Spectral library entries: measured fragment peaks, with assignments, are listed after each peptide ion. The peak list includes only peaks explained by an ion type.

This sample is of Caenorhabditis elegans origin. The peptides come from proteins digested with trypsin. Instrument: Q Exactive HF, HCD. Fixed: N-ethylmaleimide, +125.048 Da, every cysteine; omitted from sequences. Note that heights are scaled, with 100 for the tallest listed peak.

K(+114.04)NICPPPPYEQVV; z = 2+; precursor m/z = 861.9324
136.076	24	Y immonium
217.155	32	y2+
327.203	19	y3-H2O+
345.213	10	y3+
357.188	9	b2+
390.166	26	PYE internal
446.721	38	b6++
470.272	40	b3+
487.218	21	PPYE internal
495.248	42	b7++
518.225	32	PYEQ internal
543.774	21	b8++
552.283	17	PPPPY internal
584.272	10	PPPYE internal
615.277	38	PPYEQ internal
617.293	10	PYEQV internal
625.305	19	b9++
670.335	9	a4+
681.324	37	PPPPYE internal
689.825	30	b10++
698.329	100	b4+
712.330	14	PPPYEQ internal
714.344	9	PPYEQV internal
734.368	11	y6+
753.857	24	b11++
795.381	28	b5+
803.387	10	b12++
831.424	45	y7+
892.435	48	b6+
928.476	30	y8+
989.488	53	b7+
1025.530	68	y9+
1249.605	40	b9+
1378.647	54	b10+
1506.704	26	b11+
Probability: 99%

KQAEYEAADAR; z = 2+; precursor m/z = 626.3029
101.071	10	Q immonium
101.108	9	a1+
102.055	3	E immonium
136.076	6	Y immonium
175.119	9	y1+
200.103	4	QA internal
229.129	3	y2-NH3+
239.150	18	b2-H2O+
240.134	23	b2-NH3+
246.156	100	y2+
252.134	41	y5++
257.161	10	b2+
293.113	3	EY internal
310.187	3	b3-H2O+
311.171	3	b3-NH3+
328.198	6	b3+
329.146	5	QAE internal
361.184	4	y3+
432.220	4	y4+
457.241	5	b4+
492.209	3	QAEY internal
503.257	15	y5+
553.249	9	y10-H2O++
617.299	3	p-H2O++
617.790	14	p-NH3++
620.305	3	b5+
632.300	13	y6+
749.346	3	b6+
795.363	24	y7+
820.382	3	b7+
906.398	2	y8-H2O+
924.406	18	y8+
989.424	2	b9-NH3+
995.443	73	y9+
1006.448	20	b9+
1105.492	4	y10-H2O+
1106.478	11	y10-NH3+
1123.503	31	y10+
Probability: 99%

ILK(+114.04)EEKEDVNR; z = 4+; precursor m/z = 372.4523
175.119	39	y1+
199.181	100	a2+
227.175	22	b2+
272.134	18	y2-NH3+
289.162	92	y2+
380.701	19	y6++
388.230	74	y3+
436.216	30	y7-H2O++
445.223	18	y7++
458.571	14	y10+++
500.738	87	y8-H2O++
503.257	78	y4+
509.744	46	y8++
630.812	27	y9++
632.301	72	y5+
760.397	25	y6+
889.440	19	y7+
1018.480	23	y8+
Probability: 99%

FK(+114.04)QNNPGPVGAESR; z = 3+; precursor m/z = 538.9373
120.081	46	F immonium
262.151	18	y2+
358.190	33	y7++
365.169	7	b5-NH3++
373.682	9	b5++
435.227	29	y9++
442.208	13	b7-NH3++
462.230	5	y4+
519.250	64	y5+
533.263	5	p-NH3+++
618.322	22	y6+
632.314	5	b4+
698.350	5	y7-NH3+
715.373	100	y7+
729.329	16	b5-NH3+
746.358	20	b5+
772.395	31	y8+
869.447	16	y9+
883.405	6	b7-NH3+
900.433	10	b7+
Probability: 99%